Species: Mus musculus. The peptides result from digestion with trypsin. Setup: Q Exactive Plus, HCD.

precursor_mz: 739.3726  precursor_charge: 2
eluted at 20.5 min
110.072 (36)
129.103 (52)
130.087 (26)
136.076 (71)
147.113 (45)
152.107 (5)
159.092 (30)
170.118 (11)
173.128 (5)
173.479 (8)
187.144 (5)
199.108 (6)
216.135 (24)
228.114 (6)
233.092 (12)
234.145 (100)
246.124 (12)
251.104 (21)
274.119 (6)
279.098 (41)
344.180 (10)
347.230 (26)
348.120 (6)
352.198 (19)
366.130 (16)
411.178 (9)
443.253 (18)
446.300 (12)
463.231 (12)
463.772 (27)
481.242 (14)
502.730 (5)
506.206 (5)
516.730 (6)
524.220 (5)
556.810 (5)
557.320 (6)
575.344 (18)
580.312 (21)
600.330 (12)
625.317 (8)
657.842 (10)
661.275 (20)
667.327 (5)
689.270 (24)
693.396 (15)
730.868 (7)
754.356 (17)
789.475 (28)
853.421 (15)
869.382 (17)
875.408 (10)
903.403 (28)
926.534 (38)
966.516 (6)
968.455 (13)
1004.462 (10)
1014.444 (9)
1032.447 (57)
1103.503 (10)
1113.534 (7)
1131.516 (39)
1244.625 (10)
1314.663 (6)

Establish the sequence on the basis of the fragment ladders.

From precursor m/z 739.3726 and charge 2+, the neutral mass comes to 1476.731 Da.

y ladder as read from the C-terminus, with water plus a proton (19.018) as the base:
y1 147.113: +128.095 = K
y2 234.145: +87.032 = S
y3 347.230: +113.085 = L/I
y4 446.300: +99.070 = V
y5 575.344: +129.044 = E
y 789.475: +214.131 = a gap consistent with L/I + T
y 926.534: +137.059 = H
y 1314.663: +388.129 = a gap, left open
Step from the last y ion to MH+: 163.07 = Y

In the b series, reading runs from the N-terminus and begins at a proton (1.007):
b2 279.098: +278.091 = a gap consistent with D + Y, or F + M, or M + M(+15.99)
b3 366.130: +87.032 = S
b5 689.270: +323.140 = a gap consistent with H + W
b 903.403: +214.133 = a gap consistent with L/I + T
b 1032.447: +129.044 = E
b 1131.516: +99.069 = V
Subtract the last b ion from the whole peptide (MH+, less water): 328.21 = a gap, left open

b 279.098 plus y 1314.663 differs from the neutral mass plus two protons by 115.02 = D
b 366.130 plus y 926.534 differs from the neutral mass plus two protons by 186.08 = W

Combined: YDSWH<214.133>EVLSK. These steps give only the mass of each gap. L stands for leucine or isoleucine, which have the same mass.

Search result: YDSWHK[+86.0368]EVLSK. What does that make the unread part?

Gap 214.133 -> K[+86.0368] (214.132)
Its calculated mass is 1476.725 Da, and the precursor gives 1476.731.

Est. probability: 90%
Fragment matches: y2+ at 234.145, immonium Y at 136.076, b7+ at 1032.447, y1-H2O+ at 129.103, y1+ at 147.113, b2+ at 279.098, b8+ at 1131.516, y7+ at 926.534, immonium H at 110.072, immonium W at 159.092, b6+ at 903.403, y6+ at 789.475, y7++ at 463.772, y3+ at 347.230, y1-NH3+ at 130.087, y2-H2O+ at 216.135, b5+ at 689.270, a2+ at 251.104, int(HK[+86.0368]EV) at 580.312, a5+ at 661.275, int(HK[+86.0368]) at 352.198, int(K[+86.0368]EV) at 443.253, y5+ at 575.344, b3+ at 366.130, int(HK[+86.0368]E) at 481.242, int(HK[+86.0368]E-H2O) at 463.231, int(SW-CO) at 246.124, y4+ at 446.300, y9++ at 600.330, a6+ at 875.408, y10++ at 657.842, int(K[+86.0368]E) at 344.180, int(SWH) at 411.178, b7-H2O+ at 1014.444, b7++ at 516.730, y10+ at 1314.663, b3-H2O+ at 348.120, int(SW) at 274.119, int(WHK[+86.0368]E) at 667.327, y8++ at 556.810